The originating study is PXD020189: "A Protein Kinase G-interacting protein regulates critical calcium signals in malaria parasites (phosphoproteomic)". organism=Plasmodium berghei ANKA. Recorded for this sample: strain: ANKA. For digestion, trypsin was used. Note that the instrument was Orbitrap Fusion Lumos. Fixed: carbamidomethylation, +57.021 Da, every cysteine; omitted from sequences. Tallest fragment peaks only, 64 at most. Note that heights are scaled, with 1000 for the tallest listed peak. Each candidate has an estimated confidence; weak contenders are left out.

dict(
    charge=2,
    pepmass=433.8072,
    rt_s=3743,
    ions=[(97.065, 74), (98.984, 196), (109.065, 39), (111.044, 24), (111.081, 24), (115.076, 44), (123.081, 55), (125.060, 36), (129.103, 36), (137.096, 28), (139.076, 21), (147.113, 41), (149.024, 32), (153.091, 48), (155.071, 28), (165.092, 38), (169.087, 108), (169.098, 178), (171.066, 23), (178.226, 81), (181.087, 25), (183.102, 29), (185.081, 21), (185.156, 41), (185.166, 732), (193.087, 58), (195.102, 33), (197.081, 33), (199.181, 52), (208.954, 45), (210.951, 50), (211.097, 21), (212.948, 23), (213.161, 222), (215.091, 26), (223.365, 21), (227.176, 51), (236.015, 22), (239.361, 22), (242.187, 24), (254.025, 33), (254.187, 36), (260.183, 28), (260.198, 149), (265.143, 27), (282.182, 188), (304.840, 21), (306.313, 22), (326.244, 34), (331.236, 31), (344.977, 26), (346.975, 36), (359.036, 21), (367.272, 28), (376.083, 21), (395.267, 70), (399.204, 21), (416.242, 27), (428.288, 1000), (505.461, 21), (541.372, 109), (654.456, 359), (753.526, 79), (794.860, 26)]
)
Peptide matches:
1. LVIIPAIK	high
Molecular formula: C43H79N9O9
Theoretical neutral mass: 865.6001 Da
Precursor error: -0.3 ppm
Share of listed intensity explained: 66%
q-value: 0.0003
Taxon: Plasmodium berghei
Order not shown by the fragments: none
Assignments:
mz,ion
129.103,y1-18
147.113,y1
169.098,internal-PA
185.166,a2
199.181,internal-II-28
213.161,b2
227.176,internal-II
242.187,y2-18
260.198,y2
282.182,internal-IPA
326.244,b3
331.236,y3
395.267,internal-IIPA
428.288,y4
541.372,y5
654.456,y6
753.526,y7